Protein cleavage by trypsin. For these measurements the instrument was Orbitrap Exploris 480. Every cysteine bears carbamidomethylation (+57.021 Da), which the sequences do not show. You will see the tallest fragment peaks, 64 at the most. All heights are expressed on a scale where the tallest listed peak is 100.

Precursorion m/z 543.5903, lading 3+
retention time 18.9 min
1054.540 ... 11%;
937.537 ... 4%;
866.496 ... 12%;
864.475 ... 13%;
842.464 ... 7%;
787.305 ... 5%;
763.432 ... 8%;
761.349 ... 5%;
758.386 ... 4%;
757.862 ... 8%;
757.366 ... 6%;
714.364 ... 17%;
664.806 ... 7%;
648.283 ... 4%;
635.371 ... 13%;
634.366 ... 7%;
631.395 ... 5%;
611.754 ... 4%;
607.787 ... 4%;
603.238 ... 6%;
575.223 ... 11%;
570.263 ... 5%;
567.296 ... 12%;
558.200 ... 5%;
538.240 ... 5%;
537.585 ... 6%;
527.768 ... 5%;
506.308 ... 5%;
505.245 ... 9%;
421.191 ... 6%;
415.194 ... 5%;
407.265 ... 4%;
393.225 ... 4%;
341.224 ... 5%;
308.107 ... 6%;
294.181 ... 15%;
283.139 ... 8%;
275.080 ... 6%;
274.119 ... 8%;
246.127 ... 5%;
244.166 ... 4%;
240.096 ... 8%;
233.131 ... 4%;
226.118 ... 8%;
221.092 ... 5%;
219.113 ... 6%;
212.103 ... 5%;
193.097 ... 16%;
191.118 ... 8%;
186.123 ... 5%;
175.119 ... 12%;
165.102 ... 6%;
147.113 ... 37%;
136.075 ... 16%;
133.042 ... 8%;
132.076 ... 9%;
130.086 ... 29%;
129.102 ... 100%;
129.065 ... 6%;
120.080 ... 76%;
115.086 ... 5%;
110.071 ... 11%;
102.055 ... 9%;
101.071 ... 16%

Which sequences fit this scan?
N(deam)GKNCPDKFCLFK
Assignment confidence: 95%
Competing matches: none close

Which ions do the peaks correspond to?
129.10 → y(1)-H2O
120.08 → immonium F
147.11 → y(1)
130.09 → y(1)-NH3
714.36 → y(5)
294.18 → y(2)
567.30 → y(4)
575.22 → b(5)
1054.54 → y(8)
505.25 → y(12)^3
757.86 → y(12)^2 13C
274.12 → internal-CL
283.14 → b(3)-H2O
133.04 → immonium C(cam)
664.81 → y(10)^2
842.46 → y(6)
275.08 → internal-NC
757.37 → y(12)^2
537.59 → parent-H2O^3
308.11 → internal-FC
603.24 → b(10)-NH3^2
421.19 → internal-FCL
527.77 → y(8)^2
186.12 → internal-GK
415.19 → b(4)
246.13 → internal-CL-CO
558.20 → b(5)-NH3
787.31 → b(7)
611.75 → b(10)^2
607.79 → y(9)^2
407.27 → y(3)
648.28 → internal-PDKFC